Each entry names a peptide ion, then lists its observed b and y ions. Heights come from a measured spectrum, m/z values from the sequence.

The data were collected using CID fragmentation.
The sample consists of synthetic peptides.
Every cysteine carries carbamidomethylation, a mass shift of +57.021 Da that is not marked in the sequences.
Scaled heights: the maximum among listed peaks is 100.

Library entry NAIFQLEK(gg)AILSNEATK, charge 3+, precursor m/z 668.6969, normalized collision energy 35
248.160	3	y2
281.645	3	y5²⁺
299.171	33	b3
319.198	2	y3
381.703	3	y7²⁺
438.245	3	y8²⁺
446.240	5	b4
448.240	2	y4
473.764	1	y9²⁺
529.785	2	b8²⁺
562.283	16	y5
565.304	9	b9²⁺
574.298	5	b5
594.833	10	y10²⁺
621.846	17	b10²⁺
649.315	54	y6
659.354	7	y11²⁺
678.388	2	b11²⁺
687.382	8	b6
715.896	8	y12²⁺
721.904	7	b12²⁺
762.399	59	y7
779.925	8	y13²⁺
816.425	10	b7
843.446	2	b14²⁺
853.460	100	y14²⁺
875.483	14	y8
878.965	3	b15²⁺
910.002	59	y15²⁺
929.489	6	b16²⁺
945.520	7	y16²⁺
946.520	8	y9
1058.563	4	b8
1129.600	7	b9
1242.684	2	b10

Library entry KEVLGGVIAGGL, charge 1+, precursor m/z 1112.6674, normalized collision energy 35
357.213	3	b3
430.266	1	y5
470.297	5	b4
527.319	6	b5
584.340	9	b6
643.377	5	y8
683.409	47	b7
756.461	10	y9
796.493	74	b8
855.530	5	y10
867.530	100	b9
924.551	42	b10
981.573	44	b11
984.572	3	y11

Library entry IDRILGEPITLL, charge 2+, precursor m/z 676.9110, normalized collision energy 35
229.118	1	b2
245.186	5	y2
346.234	8	y3
385.219	3	b3
399.229	2	b7²⁺
459.318	1	y4
498.303	8	b4
504.298	4	b9²⁺
554.822	28	b10²⁺
556.370	59	y5
562.856	5	y10²⁺
611.388	100	b5
620.369	13	y11²⁺
668.409	17	b6
685.413	2	y6
742.435	10	y7
797.452	75	b7
855.519	3	y8
894.504	2	b8
968.603	2	y9
1007.588	37	b9
1108.636	20	b10
1124.704	2	y10
1221.720	4	b11

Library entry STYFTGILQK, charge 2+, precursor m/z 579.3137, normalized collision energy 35
189.087	16	b2
275.171	9	y2
352.150	16	b3
388.255	38	y3
485.274	100	y8²⁺
499.219	22	b4
501.340	16	y4
535.798	5	y9²⁺
558.361	71	y5
600.266	16	b5
657.288	5	b6
659.409	76	y6
770.372	16	b7
806.477	82	y7
883.456	13	b8
969.540	93	y8
1011.515	22	b9

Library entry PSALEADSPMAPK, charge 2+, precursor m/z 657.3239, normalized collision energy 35
244.166	29	y2
256.129	21	b3
315.203	9	y3
369.213	20	b4
446.243	3	y4
498.256	32	b5
529.763	12	y10²⁺
543.296	28	y5
565.282	5	y11²⁺
569.293	23	b6
630.328	59	y6
684.320	37	b7
745.355	51	y7
771.352	11	b8
816.392	100	y8
945.435	97	y9
999.445	10	b10
1058.519	28	y10
1070.482	55	b11
1129.556	27	y11
1216.588	10	y12

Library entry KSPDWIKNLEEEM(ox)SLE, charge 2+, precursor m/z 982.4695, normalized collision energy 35
348.177	3	y3
428.214	15	b4
495.212	4	y4
541.803	3	b9²⁺
606.325	6	b10²⁺
614.293	7	b5
624.255	4	y5
727.377	25	b6
735.367	9	b12²⁺
753.297	6	y6
768.866	4	y12²⁺
808.885	9	b13²⁺
826.380	4	y13²⁺
852.401	16	b14²⁺
855.472	24	b7
874.906	28	y14²⁺
882.340	7	y7
908.943	100	b15²⁺
918.422	18	y15²⁺
969.515	4	b8
995.424	3	y8
1082.599	19	b9
1109.467	9	y9
1211.642	25	b10
1237.562	26	y10
1340.684	19	b11
1350.646	10	y11
1469.727	15	b12
1536.725	22	y12
1616.762	1	b13
1748.805	6	y14
1835.837	1	y15

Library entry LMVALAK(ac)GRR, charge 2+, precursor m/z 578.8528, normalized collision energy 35
175.119	22	y1
245.132	57	b2
315.196	3	y5²⁺
331.220	2	y2
344.200	28	b3
371.738	7	y6²⁺
385.236	6	b7²⁺
388.242	11	y3
407.256	19	y7²⁺
413.746	7	b8²⁺
415.237	26	b4
456.791	38	y8²⁺
491.797	2	b9²⁺
522.311	26	y9²⁺
528.321	12	b5
558.347	16	y4
599.359	8	b6
629.384	22	y5
742.468	14	y6
769.464	12	b7
813.505	14	y7
826.486	3	b8
912.574	9	y8
982.587	100	b9
1043.614	1	y9

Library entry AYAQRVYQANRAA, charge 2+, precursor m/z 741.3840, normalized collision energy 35
235.108	8	b2
306.145	5	b3
317.193	3	y3
397.201	6	y7²⁺
431.236	10	y4
434.203	5	b4
490.751	3	b8²⁺
502.273	22	y5
524.786	9	y9²⁺
526.270	2	b9²⁺
583.291	3	b10²⁺
588.815	9	y10²⁺
590.305	28	b5
624.334	16	y11²⁺
630.332	28	y6
661.342	92	b11²⁺
689.373	26	b6
696.860	52	b12²⁺
705.865	100	y12²⁺
793.395	56	y7
852.436	28	b7
892.464	58	y8
980.495	38	b8
1048.565	1	y9
1051.532	28	b9
1165.575	17	b10

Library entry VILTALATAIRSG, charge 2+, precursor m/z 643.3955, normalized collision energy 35
213.160	2	b2
319.172	14	y3
326.244	2	b3
427.292	2	b4
432.257	19	y4
480.777	4	y10²⁺
498.329	7	b5
503.294	11	y5
537.319	2	y11²⁺
562.364	100	b11²⁺
593.861	4	y12²⁺
604.341	15	y6
605.880	15	b12²⁺
611.413	10	b6
675.378	11	y7
682.450	9	b7
783.497	5	b8
788.462	9	y8
854.535	7	b9
859.500	3	y9
960.547	3	y10
967.619	12	b10
1073.631	4	y11
1123.720	7	b11

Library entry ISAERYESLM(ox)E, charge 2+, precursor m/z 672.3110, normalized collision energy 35
201.123	3	b2
272.160	1	b3
295.096	39	y2
360.687	1	b6²⁺
401.203	4	b4
408.180	10	y3
425.209	2	b7²⁺
468.725	6	b8²⁺
472.213	3	y7²⁺
495.212	33	y4
525.267	11	b9²⁺
536.734	9	y8²⁺
557.304	20	b5
572.253	19	y9²⁺
598.784	100	b10²⁺
615.769	12	y10²⁺
624.255	14	y5
720.367	11	b6
787.318	8	y6
849.410	78	b7
936.442	21	b8
943.419	6	y7
1049.526	80	b9
1072.462	6	y8
1143.499	9	y9
1196.562	5	b10
1230.531	3	y10

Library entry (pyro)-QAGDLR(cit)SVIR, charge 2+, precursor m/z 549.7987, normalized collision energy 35
175.119	17	y1
288.203	37	y2
355.125	19	b4
372.740	6	y6²⁺
387.271	12	y3
430.253	2	y7²⁺
458.764	6	y8²⁺
468.209	52	b5
474.303	100	y4
625.294	25	b6
631.389	33	y5
712.326	7	b7
744.473	8	y6
811.394	5	b8
924.479	28	b9

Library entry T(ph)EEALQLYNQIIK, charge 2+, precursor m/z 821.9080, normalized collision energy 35
260.197	7	y2
311.064	3	b2
373.281	13	y3
440.106	12	b3
446.269	1	y7²⁺
501.340	16	y4
510.298	3	y8²⁺
511.144	10	b4
602.358	5	y10²⁺
615.382	60	y5
624.228	13	b5
666.880	9	y11²⁺
731.401	5	y12²⁺
752.286	11	b6
778.446	100	y6
865.370	11	b7
891.530	75	y7
1019.588	89	y8
1028.434	9	b8
1132.672	22	y9
1142.477	3	b9
1203.710	30	y10
1270.535	3	b10
1332.752	4	y11
1383.619	4	b11
1496.703	12	b12